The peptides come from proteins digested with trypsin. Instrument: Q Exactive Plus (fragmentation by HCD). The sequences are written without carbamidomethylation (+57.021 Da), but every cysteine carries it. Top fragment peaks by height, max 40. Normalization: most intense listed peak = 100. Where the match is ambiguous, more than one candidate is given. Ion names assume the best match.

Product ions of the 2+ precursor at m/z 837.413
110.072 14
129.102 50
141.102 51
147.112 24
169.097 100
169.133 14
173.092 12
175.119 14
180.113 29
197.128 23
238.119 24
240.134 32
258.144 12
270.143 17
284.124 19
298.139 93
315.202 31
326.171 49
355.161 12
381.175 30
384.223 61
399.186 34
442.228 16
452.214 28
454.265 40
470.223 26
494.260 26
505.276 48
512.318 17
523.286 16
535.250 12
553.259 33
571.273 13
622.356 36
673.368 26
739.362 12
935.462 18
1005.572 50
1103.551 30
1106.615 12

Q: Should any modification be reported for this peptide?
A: Yes, report phosphorylation on S13.

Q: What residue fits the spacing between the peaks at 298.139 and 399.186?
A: Observed difference: 101.047. Matching residue: threonine (T). Residue mass: 101.048.

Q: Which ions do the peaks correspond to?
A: y1-H2O = 129.10 | a2 = 141.10 | y1 = 147.11 | b2 = 169.10 | internal-PV-CO = 169.13 | internal-TA = 173.09 | internal-PV = 197.13 | internal-EK-H2O = 240.13 | internal-EK = 258.14 | a3 = 270.14 | b3 = 298.14 | y3 = 315.20 | internal-PVE = 326.17 | b4-H2O = 381.18 | y4-H3PO4 = 384.22 | b4 = 399.19 | a5 = 442.23 | b5-H2O = 452.21 | internal-PVEK = 454.27 | b5 = 470.22 | internal-PAPVE = 494.26 | y5-H3PO4 = 512.32 | b6-H2O = 553.26 | b6 = 571.27 | internal-PAPVEK = 622.36 | b8 = 739.36 | y8 = 935.46 | y10-H3PO4 = 1005.57 | y10 = 1103.55 | y11-H3PO4 = 1106.62

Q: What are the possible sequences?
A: PAETATPAPVEKS[+79.9663]PAK - 99%

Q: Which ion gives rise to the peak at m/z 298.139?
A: m/z 298.139 corresponds to b3, i.e. the first 3 residues (PAE), charge 1+.

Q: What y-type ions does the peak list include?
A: y1, y3, y8 and y10.